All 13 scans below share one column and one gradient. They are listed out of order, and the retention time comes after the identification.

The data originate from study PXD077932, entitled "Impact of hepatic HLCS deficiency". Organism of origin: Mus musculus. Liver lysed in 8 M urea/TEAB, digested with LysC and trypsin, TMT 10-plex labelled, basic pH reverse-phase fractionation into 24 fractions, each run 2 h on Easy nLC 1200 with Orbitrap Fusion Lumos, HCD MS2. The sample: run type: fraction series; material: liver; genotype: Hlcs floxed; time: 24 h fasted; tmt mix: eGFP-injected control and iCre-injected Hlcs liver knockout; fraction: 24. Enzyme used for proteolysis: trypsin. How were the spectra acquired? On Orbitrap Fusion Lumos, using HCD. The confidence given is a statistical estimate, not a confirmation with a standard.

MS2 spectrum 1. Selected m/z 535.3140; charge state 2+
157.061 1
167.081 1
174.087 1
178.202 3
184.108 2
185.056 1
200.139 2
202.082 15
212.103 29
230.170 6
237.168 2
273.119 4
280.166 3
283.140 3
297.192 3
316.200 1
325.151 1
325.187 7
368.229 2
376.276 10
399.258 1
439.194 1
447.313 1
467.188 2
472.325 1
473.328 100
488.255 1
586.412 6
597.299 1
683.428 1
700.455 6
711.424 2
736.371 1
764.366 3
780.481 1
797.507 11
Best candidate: SNAPNIPK[+229.1629] (0.99)
Peak labels:
  174.087 a2
  184.108 internal PN-CO
  185.056 b2-NH3
  202.082 b2
  212.103 internal PN
  230.170 intact tag
  273.119 b3
  283.140 internal NAP
  325.187 internal PNI
  376.276 y1
  399.258 y5++
  467.188 b5-NH3
  473.328 y2
  586.412 y3
  597.299 b6
  683.428 y4-NH3
  700.455 y4
  780.481 y5-NH3
  797.507 y5
Elution time: 30.5 minutes

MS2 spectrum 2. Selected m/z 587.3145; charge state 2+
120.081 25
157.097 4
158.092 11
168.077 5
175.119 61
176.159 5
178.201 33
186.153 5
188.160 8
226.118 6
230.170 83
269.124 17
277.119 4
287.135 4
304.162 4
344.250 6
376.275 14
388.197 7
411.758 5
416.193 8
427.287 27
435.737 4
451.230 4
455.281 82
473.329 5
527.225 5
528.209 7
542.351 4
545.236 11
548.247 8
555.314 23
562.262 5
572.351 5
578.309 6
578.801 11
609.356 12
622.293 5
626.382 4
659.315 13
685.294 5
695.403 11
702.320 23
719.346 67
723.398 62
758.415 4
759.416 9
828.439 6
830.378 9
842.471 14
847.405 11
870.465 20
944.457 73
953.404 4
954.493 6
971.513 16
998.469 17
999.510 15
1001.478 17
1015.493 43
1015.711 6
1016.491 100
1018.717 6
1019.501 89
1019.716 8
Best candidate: [+229.1629]-PQPGNFER (0.99)
Peak labels:
  120.081 imm. F
  158.092 y1-NH3
  175.119 y1
  230.170 intact tag
  269.124 internal PGN
  287.135 y2-NH3
  304.162 y2
  416.193 internal PGNF
  427.287 a2
  451.230 y3
  455.281 b2
  545.236 internal PGNFE
  548.247 y4-NH3
  578.309 precursor-H2O++
  578.801 precursor-NH3++
  609.356 b4
  622.293 y5
  695.403 a5
  702.320 y6-NH3
  719.346 y6
  723.398 b5
  830.378 y7-NH3
  842.471 a6
  847.405 y7
  870.465 b6
  971.513 a7
  999.510 b7
Elution time: 33.3 minutes

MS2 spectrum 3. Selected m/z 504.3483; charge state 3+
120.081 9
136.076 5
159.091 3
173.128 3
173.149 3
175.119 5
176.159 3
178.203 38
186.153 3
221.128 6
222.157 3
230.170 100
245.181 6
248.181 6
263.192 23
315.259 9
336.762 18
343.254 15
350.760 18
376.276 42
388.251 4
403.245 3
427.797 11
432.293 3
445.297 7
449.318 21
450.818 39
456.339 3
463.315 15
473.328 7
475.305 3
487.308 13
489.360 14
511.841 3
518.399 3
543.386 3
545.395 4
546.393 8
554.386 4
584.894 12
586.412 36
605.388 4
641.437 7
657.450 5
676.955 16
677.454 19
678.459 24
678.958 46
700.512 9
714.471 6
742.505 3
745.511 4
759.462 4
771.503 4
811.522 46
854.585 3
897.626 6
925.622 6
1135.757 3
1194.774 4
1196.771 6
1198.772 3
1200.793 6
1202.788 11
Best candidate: [+229.1629]-LK[+229.1629]PGAPLK[+229.1629] (0.99)
Peak labels:
  230.170 intact tag
  245.181 y2++
  315.259 a1
  343.254 b1
  350.760 b2++
  376.276 y1
  427.797 b4++
  463.315 b5++
  489.360 y2
  511.841 b6++
  584.894 y7++
  586.412 y3
  657.450 y4
  700.512 b2
  714.471 y5
  811.522 y6
  854.585 b4
  897.626 a5
  925.622 b5
  1135.757 b7
Elution time: 46.7 minutes

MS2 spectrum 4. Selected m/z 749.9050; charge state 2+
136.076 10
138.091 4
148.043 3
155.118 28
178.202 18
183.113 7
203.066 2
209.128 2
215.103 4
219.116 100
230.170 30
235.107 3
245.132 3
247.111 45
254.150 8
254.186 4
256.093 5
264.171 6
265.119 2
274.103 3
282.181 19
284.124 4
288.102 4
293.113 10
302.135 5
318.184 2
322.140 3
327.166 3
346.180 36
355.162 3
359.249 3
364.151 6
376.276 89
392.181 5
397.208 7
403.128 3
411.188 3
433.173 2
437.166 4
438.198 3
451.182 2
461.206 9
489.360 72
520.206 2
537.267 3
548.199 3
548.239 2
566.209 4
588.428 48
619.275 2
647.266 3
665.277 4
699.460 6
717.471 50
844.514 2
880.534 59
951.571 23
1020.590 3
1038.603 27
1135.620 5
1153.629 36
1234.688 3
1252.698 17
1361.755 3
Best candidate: M[+15.9949]VVDSAYEVIK[+229.1629] (0.99)
Peak labels:
  136.076 imm. Y
  183.113 b2-CH4SO
  203.066 internal DS
  215.103 internal VD
  219.116 a2
  230.170 intact tag
  235.107 internal AY
  247.111 b2
  256.093 internal DSA-H2O
  265.119 internal YE-CO
  274.103 internal DSA
  282.181 b3-CH4SO
  284.124 internal VDS-H2O
  293.113 internal YE
  302.135 internal VDS
  318.184 a3
  322.140 internal SAY
  346.180 b3
  359.249 y1-NH3
  364.151 internal AYE
  376.276 y1
  392.181 internal YEV
  397.208 b4-CH4SO
  437.166 internal DSAY
  451.182 internal SAYE
  461.206 b4
  489.360 y2
  548.239 b5
  588.428 y3
  619.275 b6
  699.460 y4-H2O
  717.471 y4
  880.534 y5
  951.571 y6
  1020.590 y7-H2O
  1038.603 y7
  1135.620 y8-H2O
  1153.629 y8
  1234.688 y9-H2O
  1252.698 y9
Elution time: 53.7 minutes

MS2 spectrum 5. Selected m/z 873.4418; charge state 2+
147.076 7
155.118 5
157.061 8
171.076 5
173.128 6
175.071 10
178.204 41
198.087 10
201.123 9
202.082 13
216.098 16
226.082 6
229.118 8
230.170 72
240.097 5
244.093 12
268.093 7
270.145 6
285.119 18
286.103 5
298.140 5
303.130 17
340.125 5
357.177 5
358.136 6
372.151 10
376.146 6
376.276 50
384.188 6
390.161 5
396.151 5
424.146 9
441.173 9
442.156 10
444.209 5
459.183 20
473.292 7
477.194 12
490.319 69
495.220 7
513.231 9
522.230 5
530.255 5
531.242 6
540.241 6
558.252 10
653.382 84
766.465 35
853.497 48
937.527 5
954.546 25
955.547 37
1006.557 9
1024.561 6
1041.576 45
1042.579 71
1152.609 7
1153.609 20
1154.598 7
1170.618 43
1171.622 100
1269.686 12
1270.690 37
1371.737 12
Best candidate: SSSNTVESTSLYNK[+229.1629] (0.99)
Peak labels:
  147.076 a2
  157.061 b2-H2O
  173.128 internal TV-CO
  175.071 b2
  198.087 internal NT-H2O
  201.123 internal TV
  202.082 internal SN
  216.098 internal NT
  229.118 internal VE
  230.170 intact tag
  244.093 b3-H2O
  285.119 internal SNT-H2O
  303.130 internal SNT
  358.136 b4-H2O
  376.146 b4
  376.276 y1
  390.161 internal SSNT
  444.209 internal NTVE
  459.183 b5-H2O
  473.292 y2-NH3
  477.194 b5
  490.319 y2
  558.252 b6-H2O
  653.382 y3
  766.465 y4
  853.497 y5
  937.527 y6-NH3
  954.546 y6
  1041.576 y7
  1152.609 y8-H2O
  1170.618 y8
  1269.686 y9
Elution time: 39.7 minutes

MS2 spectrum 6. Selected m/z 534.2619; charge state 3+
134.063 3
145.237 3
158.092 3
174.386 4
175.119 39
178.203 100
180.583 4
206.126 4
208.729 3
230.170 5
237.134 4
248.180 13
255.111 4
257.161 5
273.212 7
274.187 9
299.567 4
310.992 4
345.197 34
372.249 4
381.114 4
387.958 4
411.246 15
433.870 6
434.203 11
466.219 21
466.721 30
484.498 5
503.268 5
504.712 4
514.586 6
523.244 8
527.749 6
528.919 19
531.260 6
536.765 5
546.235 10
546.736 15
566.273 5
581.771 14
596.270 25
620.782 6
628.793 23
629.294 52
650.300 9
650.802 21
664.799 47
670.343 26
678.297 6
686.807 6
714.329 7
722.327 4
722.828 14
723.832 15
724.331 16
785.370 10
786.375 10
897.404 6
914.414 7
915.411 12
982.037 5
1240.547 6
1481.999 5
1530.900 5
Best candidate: [+229.1629]-N[+0.9840]GEREDC[+57.0215]VHVR (0.99)
Peak labels:
  158.092 y1-NH3
  175.119 y1
  206.126 y3++
  230.170 intact tag
  257.161 y2-NH3
  274.187 y2
  345.197 b1
  411.246 y3
  466.219 b6++
  503.268 a3
  531.260 b3
  546.235 b7++
  628.793 y10++
  670.343 y5
  785.370 y6
  914.414 y7
Elution time: 20.9 minutes

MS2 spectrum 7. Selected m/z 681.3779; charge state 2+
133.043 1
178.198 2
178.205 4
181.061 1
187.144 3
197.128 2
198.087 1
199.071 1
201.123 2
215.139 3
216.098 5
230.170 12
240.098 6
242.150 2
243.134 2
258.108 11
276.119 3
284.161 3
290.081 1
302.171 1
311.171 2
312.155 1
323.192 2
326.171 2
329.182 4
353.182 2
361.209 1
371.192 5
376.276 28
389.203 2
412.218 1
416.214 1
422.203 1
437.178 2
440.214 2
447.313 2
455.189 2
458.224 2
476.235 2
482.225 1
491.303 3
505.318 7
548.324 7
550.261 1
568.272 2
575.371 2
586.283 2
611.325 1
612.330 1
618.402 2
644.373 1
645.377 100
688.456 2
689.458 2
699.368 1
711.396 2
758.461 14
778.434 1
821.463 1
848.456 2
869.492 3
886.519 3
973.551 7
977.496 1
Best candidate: SSTLSQLPGDK[+229.1629] (0.99)
Peak labels:
  187.144 internal TL-CO
  197.128 internal TL-H2O
  198.087 internal SQ-H2O
  201.123 internal LS
  215.139 internal TL
  216.098 internal SQ
  230.170 intact tag
  242.150 internal QL
  258.108 b3-H2O
  276.119 b3
  284.161 internal STL-H2O
  302.171 internal STL
  311.171 internal LSQ-H2O
  329.182 internal LSQ
  361.209 a4
  371.192 b4-H2O
  376.276 y1
  389.203 b4
  458.224 b5-H2O
  476.235 b5
  491.303 y2
  548.324 y3
  586.283 b6-H2O
  645.377 y4
  699.368 b7-H2O
  758.461 y5
  869.492 y6-NH3
  886.519 y6
  973.551 y7
Elution time: 41.4 minutes

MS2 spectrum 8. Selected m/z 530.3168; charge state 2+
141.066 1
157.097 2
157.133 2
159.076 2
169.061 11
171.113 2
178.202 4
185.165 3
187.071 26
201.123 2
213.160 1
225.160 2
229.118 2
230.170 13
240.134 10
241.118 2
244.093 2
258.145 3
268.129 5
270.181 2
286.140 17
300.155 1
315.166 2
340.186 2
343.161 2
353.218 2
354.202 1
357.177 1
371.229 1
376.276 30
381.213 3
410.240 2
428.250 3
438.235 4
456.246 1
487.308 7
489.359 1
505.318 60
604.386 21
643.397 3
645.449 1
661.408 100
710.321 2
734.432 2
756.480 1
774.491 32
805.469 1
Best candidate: EGVLGVEK[+229.1629] (0.99)
Peak labels:
  157.097 internal GV
  159.076 a2
  169.061 b2-H2O
  171.113 internal LG
  185.165 internal VL-CO
  187.071 b2
  201.123 internal VE-CO
  213.160 internal VL
  229.118 internal VE
  230.170 intact tag
  258.145 a3
  268.129 b3-H2O
  270.181 internal GVL
  286.140 b3
  376.276 y1
  381.213 b4-H2O
  428.250 a5
  438.235 b5-H2O
  456.246 b5
  487.308 y2-H2O
  505.318 y2
  604.386 y3
  643.397 y4-H2O
  661.408 y4
  756.480 y5-H2O
  774.491 y5
Elution time: 44.0 minutes

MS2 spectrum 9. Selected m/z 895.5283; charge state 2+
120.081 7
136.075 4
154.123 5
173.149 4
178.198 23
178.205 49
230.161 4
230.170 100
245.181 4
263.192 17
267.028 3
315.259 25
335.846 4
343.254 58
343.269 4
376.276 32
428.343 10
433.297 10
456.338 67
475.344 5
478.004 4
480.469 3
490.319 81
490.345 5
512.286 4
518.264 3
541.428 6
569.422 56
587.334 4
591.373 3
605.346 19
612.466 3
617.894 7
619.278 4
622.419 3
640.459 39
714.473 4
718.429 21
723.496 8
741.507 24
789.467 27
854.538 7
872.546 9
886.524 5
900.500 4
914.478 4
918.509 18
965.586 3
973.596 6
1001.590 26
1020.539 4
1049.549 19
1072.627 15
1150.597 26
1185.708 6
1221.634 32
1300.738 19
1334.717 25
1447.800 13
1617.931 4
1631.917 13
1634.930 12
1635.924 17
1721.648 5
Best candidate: [+229.1629]-LLLATMEALN[+0.9840]GGK[+229.1629] (0.99)
Peak labels:
  230.170 intact tag
  315.259 a1
  343.254 b1
  376.276 y1
  428.343 a2
  433.297 y2
  456.338 b2
  490.319 y3
  541.428 a3
  569.422 b3
  587.334 y4-H2O
  605.346 y4
  612.466 a4
  640.459 b4
  718.429 y5
  723.496 b5-H2O
  741.507 b5
  789.467 y6
  854.538 b6-H2O
  872.546 b6
  886.524 precursor-H2O++
  900.500 y7-H2O
  918.509 y7
  973.596 a7
  1001.590 b7
  1049.549 y8
  1072.627 b8
  1150.597 y9
  1185.708 b9
  1221.634 y10
  1300.738 b10
  1334.717 y11
  1447.800 y12
Elution time: 78.8 minutes

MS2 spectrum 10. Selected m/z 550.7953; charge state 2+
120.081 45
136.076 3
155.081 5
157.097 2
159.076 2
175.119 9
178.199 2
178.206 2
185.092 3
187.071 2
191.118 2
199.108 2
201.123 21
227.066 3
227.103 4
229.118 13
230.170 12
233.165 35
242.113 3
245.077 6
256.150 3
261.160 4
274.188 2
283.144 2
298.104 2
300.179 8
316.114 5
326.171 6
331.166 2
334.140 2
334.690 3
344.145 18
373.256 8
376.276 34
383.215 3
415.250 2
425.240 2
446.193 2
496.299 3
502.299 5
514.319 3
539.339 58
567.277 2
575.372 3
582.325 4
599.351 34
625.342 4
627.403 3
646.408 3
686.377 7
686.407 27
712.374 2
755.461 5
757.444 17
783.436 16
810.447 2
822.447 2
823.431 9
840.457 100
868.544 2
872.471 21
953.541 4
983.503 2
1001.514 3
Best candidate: VEDAFYK[+229.1629] (0.99)
Peak labels:
  120.081 imm. F
  136.076 imm. Y
  159.076 internal DA-CO
  187.071 internal DA
  201.123 a2
  227.066 internal ED-H2O
  229.118 b2
  230.170 intact tag
  245.077 internal ED
  298.104 internal EDA-H2O
  316.114 internal EDA
  334.140 internal DAF
  344.145 b3
  376.276 y1
  539.339 y2
  686.407 y3
  757.444 y4
  872.471 y5
  983.503 y6-H2O
  1001.514 y6
Elution time: 43.1 minutes

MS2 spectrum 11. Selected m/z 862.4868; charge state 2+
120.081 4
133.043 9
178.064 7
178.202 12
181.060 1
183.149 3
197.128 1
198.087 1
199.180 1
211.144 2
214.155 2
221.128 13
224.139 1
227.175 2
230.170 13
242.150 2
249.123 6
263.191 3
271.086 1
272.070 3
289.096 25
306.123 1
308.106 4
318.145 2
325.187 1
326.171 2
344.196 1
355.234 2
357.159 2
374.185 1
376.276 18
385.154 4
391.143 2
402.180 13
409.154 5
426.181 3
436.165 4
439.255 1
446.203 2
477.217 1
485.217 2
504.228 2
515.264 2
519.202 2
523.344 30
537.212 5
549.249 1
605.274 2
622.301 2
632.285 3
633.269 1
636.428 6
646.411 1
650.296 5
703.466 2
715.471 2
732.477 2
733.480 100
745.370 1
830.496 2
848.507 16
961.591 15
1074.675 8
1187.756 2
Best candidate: TFC[+57.0215]QLILDPIFK[+229.1629] (0.99)
Peak labels:
  120.081 imm. F
  133.043 imm. C(cam)
  183.149 internal PI-CO
  199.180 internal LI-CO
  211.144 internal PI
  214.155 internal QL-CO
  221.128 a2
  227.175 internal LI
  230.170 intact tag
  242.150 internal QL
  249.123 b2
  289.096 internal C[+57.0215]Q
  308.106 internal FC[+57.0215]
  326.171 internal LDP
  355.234 internal QLI
  376.276 y1
  391.143 b3-H2O
  402.180 internal C[+57.0215]QL
  409.154 b3
  436.165 internal FC[+57.0215]Q
  439.255 internal ILDP
  515.264 internal C[+57.0215]QLI
  519.202 b4-H2O
  523.344 y2
  537.212 b4
  549.249 internal FC[+57.0215]QL
  622.301 a5
  632.285 b5-H2O
  633.269 b5-NH3
  636.428 y3
  650.296 b5
  715.471 y4-H2O
  733.480 y4
  745.370 b6-H2O
  830.496 y5-H2O
  848.507 y5
  961.591 y6
  1074.675 y7
  1187.756 y8
Elution time: 75.3 minutes

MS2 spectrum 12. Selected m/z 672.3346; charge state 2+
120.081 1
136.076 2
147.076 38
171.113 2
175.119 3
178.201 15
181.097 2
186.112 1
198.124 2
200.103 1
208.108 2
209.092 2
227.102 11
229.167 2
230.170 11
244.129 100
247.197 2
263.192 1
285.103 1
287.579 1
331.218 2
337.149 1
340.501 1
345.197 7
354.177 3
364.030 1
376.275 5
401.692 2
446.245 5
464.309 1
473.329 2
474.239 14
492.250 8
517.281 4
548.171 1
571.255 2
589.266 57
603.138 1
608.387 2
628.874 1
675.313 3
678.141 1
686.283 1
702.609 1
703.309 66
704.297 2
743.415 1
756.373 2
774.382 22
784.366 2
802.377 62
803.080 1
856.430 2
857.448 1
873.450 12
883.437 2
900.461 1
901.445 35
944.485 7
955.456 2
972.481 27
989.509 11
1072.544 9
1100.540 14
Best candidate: [+229.1629]-DEN[+0.9840]NVVAQPQ (0.98)
Peak labels:
  147.076 y1
  171.113 internal VA
  200.103 internal AQ
  227.102 y2-NH3
  230.170 intact tag
  244.129 y2
  345.197 b1
  354.177 y3-H2O
  446.245 a2
  474.239 b2
  571.255 b3-H2O
  589.266 b3
  675.313 a4
  686.283 b4-NH3
  703.309 b4
  774.382 a5
  784.366 b5-H2O
  802.377 b5
  873.450 a6
  883.437 b6-H2O
  901.445 b6
  944.485 a7
  955.456 b7-NH3
  972.481 b7
  1072.544 a8
  1100.540 b8
Elution time: 33.3 minutes

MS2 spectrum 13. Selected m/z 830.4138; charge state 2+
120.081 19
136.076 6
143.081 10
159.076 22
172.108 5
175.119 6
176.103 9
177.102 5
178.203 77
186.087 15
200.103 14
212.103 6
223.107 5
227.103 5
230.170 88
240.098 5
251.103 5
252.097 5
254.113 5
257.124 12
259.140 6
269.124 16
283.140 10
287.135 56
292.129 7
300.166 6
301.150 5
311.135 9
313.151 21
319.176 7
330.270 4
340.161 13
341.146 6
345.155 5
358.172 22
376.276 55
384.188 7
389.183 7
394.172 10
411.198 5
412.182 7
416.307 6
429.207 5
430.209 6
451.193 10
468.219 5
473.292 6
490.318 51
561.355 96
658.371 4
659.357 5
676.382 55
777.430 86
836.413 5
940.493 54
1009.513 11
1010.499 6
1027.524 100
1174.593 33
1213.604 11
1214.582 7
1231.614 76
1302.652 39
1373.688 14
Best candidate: TGQAAGFSYTDANK[+229.1629] (0.99)
Peak labels:
  120.081 imm. F
  136.076 imm. Y
  143.081 internal AA
  159.076 b2
  172.108 internal QA-CO
  186.087 internal GQ
  200.103 internal QA
  223.107 internal SY-CO
  230.170 intact tag
  251.103 internal SY
  257.124 internal GQA
  259.140 a3
  269.124 b3-H2O
  287.135 b3
  292.129 internal GFS
  340.161 b4-H2O
  341.146 b4-NH3
  358.172 b4
  376.276 y1
  411.198 b5-H2O
  412.182 b5-NH3
  429.207 b5
  468.219 b6-H2O
  473.292 y2-NH3
  490.318 y2
  561.355 y3
  658.371 y4-H2O
  659.357 y4-NH3
  676.382 y4
  777.430 y5
  940.493 y6
  1009.513 y7-H2O
  1010.499 y7-NH3
  1027.524 y7
  1174.593 y8
  1213.604 y9-H2O
  1214.582 y9-NH3
  1231.614 y9
  1302.652 y10
  1373.688 y11
Elution time: 41.5 minutes